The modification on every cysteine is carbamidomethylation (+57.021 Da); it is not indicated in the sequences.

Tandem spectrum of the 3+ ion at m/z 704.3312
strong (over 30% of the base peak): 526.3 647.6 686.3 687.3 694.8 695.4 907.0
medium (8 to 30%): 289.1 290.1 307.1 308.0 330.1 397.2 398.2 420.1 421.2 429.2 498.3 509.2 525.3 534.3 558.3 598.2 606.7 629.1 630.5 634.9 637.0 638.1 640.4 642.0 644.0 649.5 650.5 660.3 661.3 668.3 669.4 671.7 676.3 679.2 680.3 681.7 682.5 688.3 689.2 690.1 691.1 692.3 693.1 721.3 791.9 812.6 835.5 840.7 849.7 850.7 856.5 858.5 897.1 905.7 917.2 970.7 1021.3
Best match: GLKDESLAYIYHCQNHY - high
Calculated mass: 2109.9578 Da | Share of listed intensity explained: 22% | Backbone bonds with an ion: 8 of 16 | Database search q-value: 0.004 | Measured neutral mass: 2109.972 Da | Cleavage: one end was not made by the enzyme
Fragment assignments:
- 397.2: b4-NH3+
- 525.3: b5-H2O+
- 526.3: b5-NH3+
- 647.6: y15+++
- 649.5: y9++
- 721.3: y5+
- 849.7: y13++
- 858.5: y6+
- 897.1: b15++
- 907.0: y14++
- 1021.3: y7+

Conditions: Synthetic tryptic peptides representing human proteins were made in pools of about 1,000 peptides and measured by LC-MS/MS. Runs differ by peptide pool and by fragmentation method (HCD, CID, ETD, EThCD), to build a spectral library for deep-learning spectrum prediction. The sample: run type: standard; material: synthetic tryptic peptide pool. Fragment spectra were generated by CID and measured on Orbitrap Fusion ETD. Fragments were measured at unit resolution, so match them within 0.5 m/z. The sample consists of synthetic peptides.